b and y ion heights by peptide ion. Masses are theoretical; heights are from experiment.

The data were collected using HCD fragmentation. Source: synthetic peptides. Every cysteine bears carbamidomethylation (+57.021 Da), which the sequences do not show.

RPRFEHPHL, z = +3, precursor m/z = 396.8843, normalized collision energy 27
132.1019 23 y1
205.6348 4 b3 2+
269.1608 18 y2
343.6903 35 b5 2+
366.2136 14 y3
412.2197 100 b6 2+
460.7461 24 b7 2+
529.2756 33 b8 2+
823.4322 5 b6

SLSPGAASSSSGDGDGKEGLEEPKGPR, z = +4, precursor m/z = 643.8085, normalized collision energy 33
153.1009 2 y4 3+
175.1190 8 y1
201.1234 100 b2
272.1717 5 y2
277.6741 42 y5 2+
288.1554 33 b3
329.1932 17 y3
342.1954 3 y6 2+
406.7167 3 y7 2+
413.8946 3 y11 3+
432.9017 15 y12 3+
457.2881 7 y4
463.2587 4 y8 2+
490.2512 21 y14 3+
491.7694 10 y9 2+
513.2667 3 b6
528.5935 4 y15 3+
547.6006 14 y16 3+
554.3409 47 y5
556.2908 18 y10 2+
576.6113 15 y17 3+
605.6220 22 y18 3+
620.3383 4 y11 2+
634.6327 27 y19 3+
648.8489 38 y12 2+
663.6434 48 y20 3+
683.3835 13 y6
687.3224 30 y21 3+
706.3624 7 y13 2+
711.0015 13 y22 3+
730.0086 26 y23 3+
734.8732 37 y14 2+
758.3679 4 b9
762.3595 86 y24 3+
791.3702 29 y25 3+
792.3867 24 y15 2+
812.4261 19 y7
820.8973 37 y16 2+
864.4134 40 y17 2+
907.9294 37 y18 2+
951.4454 33 y19 2+
982.5316 20 y9
994.9614 36 y20 2+
1030.4800 15 y21 2+
1065.9985 5 y22 2+
1094.5093 16 y23 2+
1111.5742 12 y10

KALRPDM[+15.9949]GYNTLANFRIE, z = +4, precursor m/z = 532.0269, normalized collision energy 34
148.0604 28 y1
200.1394 2 b2
261.1445 6 y2
339.6821 2 y5 2+
388.1940 2 b10 3+
414.7234 2 b7 2+
417.2456 10 y3
421.8765 12 b11 3+
443.2342 10 b8 2+
469.3245 5 b4
524.7659 27 b9 2+
564.3140 22 y4
581.7873 60 b10 2+
632.3112 62 b11 2+
666.3351 5 y17 3+
678.3569 57 y5
681.4042 4 b6
688.8532 5 b12 2+
724.3718 6 b13 2+
749.3940 100 y6
828.4396 2 b7
862.4781 8 y7
1048.5244 2 b9
1162.5674 1 b10